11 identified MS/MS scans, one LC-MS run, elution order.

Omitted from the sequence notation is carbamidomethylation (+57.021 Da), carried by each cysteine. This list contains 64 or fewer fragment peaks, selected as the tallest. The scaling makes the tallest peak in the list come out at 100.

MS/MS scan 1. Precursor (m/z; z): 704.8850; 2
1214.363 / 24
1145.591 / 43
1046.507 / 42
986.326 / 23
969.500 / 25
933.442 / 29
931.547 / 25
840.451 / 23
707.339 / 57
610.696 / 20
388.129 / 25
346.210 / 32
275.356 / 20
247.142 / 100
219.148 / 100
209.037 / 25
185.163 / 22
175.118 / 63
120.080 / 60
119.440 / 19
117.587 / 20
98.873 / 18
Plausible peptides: {"FVVISRPGQSYR": "90%"}
Formula: C64H101N19O17 | Cleavages seen: 4 of 11 | Organism: Nitrospira moscoviensis
Ion assignments: 175.118 -> y1 +R; 707.339 -> y6; 247.142 -> b2 +FV; 346.210 -> b3 +V; 933.442 -> y8-17; 1145.591 -> y10-17; 219.148 -> a2; 120.080 -> immonium F

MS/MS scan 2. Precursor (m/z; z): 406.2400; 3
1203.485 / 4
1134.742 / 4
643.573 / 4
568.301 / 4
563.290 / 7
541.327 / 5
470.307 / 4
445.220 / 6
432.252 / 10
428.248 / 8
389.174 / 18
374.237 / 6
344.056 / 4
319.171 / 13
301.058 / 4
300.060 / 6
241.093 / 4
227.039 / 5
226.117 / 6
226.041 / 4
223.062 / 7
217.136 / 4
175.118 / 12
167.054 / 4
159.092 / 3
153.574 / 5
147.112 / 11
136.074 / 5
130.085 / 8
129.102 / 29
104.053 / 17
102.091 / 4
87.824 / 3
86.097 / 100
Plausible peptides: {"LKADLIMLGSR": "99%"}
Formula: C53H97N15O15S | Cleavages seen: 6 of 10 | Organism: Nitrospira moscoviensis
Ion assignments: 175.118 -> y1 +R; 319.171 -> y3 +GS; 432.252 -> y4 +L; 563.290 -> y5 +M; 428.248 -> b4; 541.327 -> b5 +L; 86.097 -> immonium L/I; 104.053 -> immonium M

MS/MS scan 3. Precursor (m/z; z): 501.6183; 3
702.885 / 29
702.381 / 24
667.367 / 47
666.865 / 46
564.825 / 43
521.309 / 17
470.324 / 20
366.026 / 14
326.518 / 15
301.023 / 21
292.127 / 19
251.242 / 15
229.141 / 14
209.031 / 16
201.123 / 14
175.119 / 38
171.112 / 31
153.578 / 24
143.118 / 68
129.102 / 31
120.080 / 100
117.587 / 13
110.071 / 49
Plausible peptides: {"VAGFSLGQADILRR": "90%"}
Formula: C66H111N21O19 | Cleavages seen: 5 of 13 | Organism: Nitrospira moscoviensis
Ion assignments: 175.119 -> y1 +R; 521.309 -> y9^2+; 564.825 -> y10^2+ +S; 666.865 -> y12^2+ +GF; 702.381 -> y13^2+ +A; 171.112 -> b2 +VA; 143.118 -> a2; 201.123 -> SL internal; 292.127 -> GFS internal; 120.080 -> immonium F; 667.367 -> y12^2+ 13C; 702.885 -> y13^2+ 13C

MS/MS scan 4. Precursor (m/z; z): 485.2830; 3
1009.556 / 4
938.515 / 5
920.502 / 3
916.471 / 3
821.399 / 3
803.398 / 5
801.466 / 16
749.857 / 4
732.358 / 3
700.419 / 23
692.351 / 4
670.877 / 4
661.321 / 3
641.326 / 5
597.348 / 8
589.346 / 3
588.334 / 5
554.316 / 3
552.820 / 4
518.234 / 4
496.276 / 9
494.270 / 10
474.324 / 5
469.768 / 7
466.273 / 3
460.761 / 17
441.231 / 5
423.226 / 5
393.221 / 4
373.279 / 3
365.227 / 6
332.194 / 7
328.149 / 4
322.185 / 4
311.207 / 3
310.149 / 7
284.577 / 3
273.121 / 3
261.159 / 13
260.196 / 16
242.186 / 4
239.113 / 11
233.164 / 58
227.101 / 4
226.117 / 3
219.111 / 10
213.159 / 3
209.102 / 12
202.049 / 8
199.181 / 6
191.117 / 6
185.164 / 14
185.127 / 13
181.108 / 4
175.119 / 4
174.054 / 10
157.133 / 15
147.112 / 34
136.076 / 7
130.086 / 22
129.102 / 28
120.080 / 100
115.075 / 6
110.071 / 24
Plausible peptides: {"LFALAHTPETLLK": "99%"}
Formula: C69H112N16O18 | Cleavages seen: 11 of 12 | Organism: Nitrospira moscoviensis
Ion assignments: 147.112 -> y1 +K; 260.196 -> y2 +L; 373.279 -> y3 +L; 474.324 -> y4 +T; 700.419 -> y6 +PE; 801.466 -> y7 +T; 938.515 -> y8 +H; 469.768 -> y8^2+; 1009.556 -> y9 +A; 597.348 -> y11^2+ +AL; 670.877 -> y12^2+ +F; 261.159 -> b2 +LF; 332.194 -> b3 +A; 129.102 -> y1-18; 130.086 -> y1-17; 242.186 -> y2-18; 920.502 -> y8-18; 460.761 -> y8-18^2+; 496.276 -> y9-18^2+; 552.820 -> y10-18^2+; 588.334 -> y11-18^2+; 233.164 -> a2; 157.133 -> AL-28 internal; 181.108 -> AH-28 internal; 185.127 -> AL internal; 191.117 -> FA-28 internal; 209.102 -> AH internal; 219.111 -> FA internal; 227.101 -> PE internal; 239.113 -> HT internal; 310.149 -> AHT internal; 322.185 -> LAH internal; 328.149 -> TPE internal; 393.221 -> ALAH internal; 441.231 -> PETL internal; 554.316 -> PETLL internal; 110.071 -> immonium H; 120.080 -> immonium F

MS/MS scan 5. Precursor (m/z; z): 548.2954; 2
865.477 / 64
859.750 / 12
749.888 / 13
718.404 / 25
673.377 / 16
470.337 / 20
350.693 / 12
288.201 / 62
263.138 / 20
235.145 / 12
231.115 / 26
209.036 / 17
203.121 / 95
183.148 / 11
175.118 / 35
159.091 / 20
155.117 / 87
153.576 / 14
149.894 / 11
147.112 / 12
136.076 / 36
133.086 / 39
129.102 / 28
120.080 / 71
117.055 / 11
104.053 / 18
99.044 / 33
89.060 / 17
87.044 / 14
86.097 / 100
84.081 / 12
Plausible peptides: {"VMFTITDLR": "99%"}
Formula: C49H82N12O14S | Cleavages seen: 4 of 8 | Organism: Nitrospira moscoviensis
Ion assignments: 175.118 -> y1 +R; 288.201 -> y2 +L; 718.404 -> y6; 865.477 -> y7 +F; 231.115 -> b2 +VM; 203.121 -> a2; 86.097 -> immonium L/I; 104.053 -> immonium M; 120.080 -> immonium F

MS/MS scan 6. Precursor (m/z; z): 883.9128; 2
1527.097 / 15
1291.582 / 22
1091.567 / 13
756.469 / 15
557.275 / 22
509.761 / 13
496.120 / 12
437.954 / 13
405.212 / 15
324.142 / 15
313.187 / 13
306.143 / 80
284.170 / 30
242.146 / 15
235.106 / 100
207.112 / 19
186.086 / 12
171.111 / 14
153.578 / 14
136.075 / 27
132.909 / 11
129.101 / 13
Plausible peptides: {"YAAVAFSDQWASWHK": "90%"}
Formula: C84H111N21O22 | Cleavages seen: 6 of 14 | Organism: Nitrospira moscoviensis
Ion assignments: 284.170 -> y2 +HK; 557.275 -> y4 +SW; 1291.582 -> y10; 235.106 -> b2 +YA; 306.143 -> b3 +A; 405.212 -> b4 +V; 129.101 -> y1-18; 207.112 -> a2; 171.111 -> AV internal; 242.146 -> AAV internal; 313.187 -> AAVA internal; 324.142 -> WH internal; 136.075 -> immonium Y

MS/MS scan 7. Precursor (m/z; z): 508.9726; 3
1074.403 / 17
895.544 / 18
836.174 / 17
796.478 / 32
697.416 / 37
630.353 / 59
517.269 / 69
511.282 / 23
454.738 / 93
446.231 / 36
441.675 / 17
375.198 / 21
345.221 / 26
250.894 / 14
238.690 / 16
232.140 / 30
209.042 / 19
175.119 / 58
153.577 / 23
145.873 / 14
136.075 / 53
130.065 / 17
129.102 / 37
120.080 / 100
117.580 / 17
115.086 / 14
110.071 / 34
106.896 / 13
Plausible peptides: {"KLVGLADVVIAAAER": "99%"}
Formula: C68H121N19O20 | Cleavages seen: 7 of 14 | Organism: Nitrospira moscoviensis
Ion assignments: 175.119 -> y1 +R; 375.198 -> y3 +AE; 446.231 -> y4 +A; 517.269 -> y5 +A; 630.353 -> y6 +I; 697.416 -> b7; 796.478 -> b8 +V; 895.544 -> b9 +V

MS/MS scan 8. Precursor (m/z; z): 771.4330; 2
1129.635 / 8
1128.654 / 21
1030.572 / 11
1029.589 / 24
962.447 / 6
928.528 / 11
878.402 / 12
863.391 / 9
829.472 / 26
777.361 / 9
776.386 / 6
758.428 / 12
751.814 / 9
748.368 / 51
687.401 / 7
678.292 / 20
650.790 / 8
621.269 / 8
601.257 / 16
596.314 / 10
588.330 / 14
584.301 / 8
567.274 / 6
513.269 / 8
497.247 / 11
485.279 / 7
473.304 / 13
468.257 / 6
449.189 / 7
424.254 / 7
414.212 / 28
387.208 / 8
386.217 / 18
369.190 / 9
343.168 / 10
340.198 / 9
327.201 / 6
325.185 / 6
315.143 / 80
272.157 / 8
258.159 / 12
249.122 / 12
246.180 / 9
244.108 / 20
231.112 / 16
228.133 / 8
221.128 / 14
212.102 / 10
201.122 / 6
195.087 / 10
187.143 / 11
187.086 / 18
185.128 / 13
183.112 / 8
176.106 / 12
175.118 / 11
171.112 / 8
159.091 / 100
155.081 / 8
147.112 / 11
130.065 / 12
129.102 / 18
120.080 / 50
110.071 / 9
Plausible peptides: {"AGWVVTVAAVDNLVK": "99%"}
Formula: C71H116N18O20 | Cleavages seen: 11 of 14 | Organism: Nitrospira moscoviensis
Ion assignments: 147.112 -> y1 +K; 246.180 -> y2 +V; 473.304 -> y4 +NL; 588.330 -> y5 +D; 687.401 -> y6 +V; 758.428 -> y7 +A; 829.472 -> y8 +A; 928.528 -> y9 +V; 1029.589 -> y10 +T; 1128.654 -> y11 +V; 315.143 -> b3 +AGW; 414.212 -> b4 +V; 129.102 -> y1-18; 596.314 -> b6-18; 386.217 -> a4; 272.157 -> TVA internal; 327.201 -> NLV internal; 159.091 -> immonium W

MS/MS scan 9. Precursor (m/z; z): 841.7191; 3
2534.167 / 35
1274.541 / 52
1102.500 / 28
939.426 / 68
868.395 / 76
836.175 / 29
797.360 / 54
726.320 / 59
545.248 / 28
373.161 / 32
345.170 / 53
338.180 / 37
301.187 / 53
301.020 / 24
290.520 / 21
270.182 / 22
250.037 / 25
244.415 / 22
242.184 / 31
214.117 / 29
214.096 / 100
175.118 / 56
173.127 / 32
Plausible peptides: {"WWLGQAHEQLGDYAAAMQEYR": "90%"}
Formula: C114H159N31O33S | Cleavages seen: 9 of 20 | Organism: Nitrospira moscoviensis
Ion assignments: 175.118 -> y1 +R; 338.180 -> y2 +Y; 726.320 -> y5 +MQE; 797.360 -> y6 +A; 868.395 -> y7 +A; 939.426 -> y8 +A; 1102.500 -> y9 +Y; 1274.541 -> y11 +GD; 373.161 -> b2 +WW; 345.170 -> a2; 214.117 -> AAA internal

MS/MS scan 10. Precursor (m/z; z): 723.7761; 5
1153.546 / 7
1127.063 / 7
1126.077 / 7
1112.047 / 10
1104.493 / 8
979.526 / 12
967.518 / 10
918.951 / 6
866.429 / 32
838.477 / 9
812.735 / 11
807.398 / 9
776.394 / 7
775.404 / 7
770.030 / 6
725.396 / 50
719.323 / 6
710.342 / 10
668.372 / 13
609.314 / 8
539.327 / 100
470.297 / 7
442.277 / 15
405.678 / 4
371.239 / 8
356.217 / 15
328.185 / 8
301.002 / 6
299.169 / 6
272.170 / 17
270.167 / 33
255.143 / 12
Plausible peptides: {"VLDPLMHQLRNDEFKDDAINALVELGEPAVPR": "90%"}
Formula: C159H256N44O50S | Cleavages seen: 10 of 31 | Organism: Nitrospira moscoviensis
Ion assignments: 272.170 -> y2 +PR; 371.239 -> y3 +V; 442.277 -> y4 +A; 539.327 -> y5 +P; 270.167 -> y5^2+; 668.372 -> y6 +E; 725.396 -> y7 +G; 838.477 -> y8 +L; 967.518 -> y9 +E; 328.185 -> b3 +VLD; 812.735 -> b21^3+; 255.143 -> y2-17; 299.169 -> AIN internal

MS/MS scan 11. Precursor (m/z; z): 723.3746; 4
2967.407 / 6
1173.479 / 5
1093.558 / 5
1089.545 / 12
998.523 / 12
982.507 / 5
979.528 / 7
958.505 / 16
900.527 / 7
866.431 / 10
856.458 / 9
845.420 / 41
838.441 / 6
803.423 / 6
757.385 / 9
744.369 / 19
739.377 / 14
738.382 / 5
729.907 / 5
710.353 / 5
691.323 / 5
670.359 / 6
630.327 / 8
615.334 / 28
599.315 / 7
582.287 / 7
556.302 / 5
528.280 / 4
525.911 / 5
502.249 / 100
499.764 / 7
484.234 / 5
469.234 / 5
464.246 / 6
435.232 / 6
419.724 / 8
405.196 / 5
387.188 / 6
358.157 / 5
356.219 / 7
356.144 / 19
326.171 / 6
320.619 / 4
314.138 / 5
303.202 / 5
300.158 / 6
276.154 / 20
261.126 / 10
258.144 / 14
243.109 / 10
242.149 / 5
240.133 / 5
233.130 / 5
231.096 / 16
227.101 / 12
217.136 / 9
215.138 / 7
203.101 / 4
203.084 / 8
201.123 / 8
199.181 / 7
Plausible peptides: {"TALQNAASVAALM(+15.99)LTTEVMITEIPEEK": "95%"}
Formula: C124H212N30O44S2 | Cleavages seen: 15 of 26 | Organism: Nitrospira moscoviensis
Ion assignments: 276.154 -> y2 +EK; 405.196 -> y3 +E; 203.101 -> y3^2+; 502.249 -> y4 +P; 615.334 -> y5 +I; 744.369 -> y6 +E; 845.420 -> y7 +T; 958.505 -> y8 +I; 1089.545 -> y9 +M; 982.507 -> y17^2+; 528.280 -> b5; 599.315 -> b6 +A; 670.359 -> b7 +A; 757.385 -> b8 +S; 856.458 -> b9 +V; 998.523 -> b11 +AA; 258.144 -> y2-18; 387.188 -> y3-18; 484.234 -> y4-18; 582.287 -> b6-17; 739.377 -> b8-18; 838.441 -> b9-18; 215.138 -> LT internal; 227.101 -> PE internal; 231.096 -> TE internal; 233.130 -> LM(+15.99)-28 internal; 242.149 -> LQ internal; 243.109 -> QN internal; 261.126 -> LM(+15.99) internal; 356.144 -> PEE internal

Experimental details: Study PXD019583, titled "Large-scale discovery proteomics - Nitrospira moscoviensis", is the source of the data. Taxonomy: Nitrospira moscoviensis. Experimental condition: run type: fraction series; strain: M-1; genome: NZ_CP011801.1; material: cells; medium: NOB mineral salts medium with nitrite; setting: membrane bioreactor, steady state; extract: soluble protein fraction, high pH reversed-phase fractionated; fraction: high pH fraction 7. The peptides come from proteins digested with trypsin. The mass spectrometer used for acquisition was Q Exactive.